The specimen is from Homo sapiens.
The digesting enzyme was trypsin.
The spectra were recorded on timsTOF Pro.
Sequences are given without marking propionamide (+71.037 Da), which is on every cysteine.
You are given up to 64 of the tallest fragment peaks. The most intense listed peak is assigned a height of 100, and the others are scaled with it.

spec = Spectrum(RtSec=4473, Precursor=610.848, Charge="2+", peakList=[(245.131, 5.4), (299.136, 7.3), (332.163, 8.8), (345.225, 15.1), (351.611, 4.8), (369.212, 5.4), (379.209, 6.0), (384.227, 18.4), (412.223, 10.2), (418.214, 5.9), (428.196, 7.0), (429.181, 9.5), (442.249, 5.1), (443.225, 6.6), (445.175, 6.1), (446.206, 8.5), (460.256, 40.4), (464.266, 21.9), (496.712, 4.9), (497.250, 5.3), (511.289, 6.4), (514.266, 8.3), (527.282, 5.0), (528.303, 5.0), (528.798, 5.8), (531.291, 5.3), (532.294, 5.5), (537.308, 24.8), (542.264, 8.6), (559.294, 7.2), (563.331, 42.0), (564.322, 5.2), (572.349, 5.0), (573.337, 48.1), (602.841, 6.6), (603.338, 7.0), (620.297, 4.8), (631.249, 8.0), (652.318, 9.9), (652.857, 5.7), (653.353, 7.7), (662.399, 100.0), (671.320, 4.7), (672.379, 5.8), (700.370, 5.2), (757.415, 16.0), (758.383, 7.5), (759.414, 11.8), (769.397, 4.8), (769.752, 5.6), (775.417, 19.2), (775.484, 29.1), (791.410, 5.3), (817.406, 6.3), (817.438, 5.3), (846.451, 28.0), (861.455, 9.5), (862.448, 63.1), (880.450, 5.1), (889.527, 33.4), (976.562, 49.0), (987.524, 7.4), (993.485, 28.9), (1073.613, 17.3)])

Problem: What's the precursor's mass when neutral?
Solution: In daltons, 1219.681, from (m/z − 1.00728) × 2.

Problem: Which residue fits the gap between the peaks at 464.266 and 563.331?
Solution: Delta = 99.065; match: valine (V) (residue mass 99.068).

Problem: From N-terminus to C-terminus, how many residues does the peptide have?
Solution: Residue count: 11.

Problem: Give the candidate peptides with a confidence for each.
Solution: FPSNLVVAAFR
Reliability: 99%

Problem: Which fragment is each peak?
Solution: 245.13 (b(2)), 299.14 (PSN internal), 332.16 (b(3)), 412.22 (PSNL internal), 428.20 (b(4)-H2O), 429.18 (b(4)-NH3), 446.21 (b(4)), 464.27 (y(4)), 511.29 (PSNLV internal), 528.30 (y(10)-H2O++), 528.80 (y(10)-NH3++), 531.29 (a(5)), 537.31 (y(10)++), 542.26 (b(5)-NH3), 559.29 (b(5)), 563.33 (y(5)), 662.40 (y(6)), 757.42 (b(7)), 775.48 (y(7)), 889.53 (y(8)), 976.56 (y(9)), 1073.61 (y(10))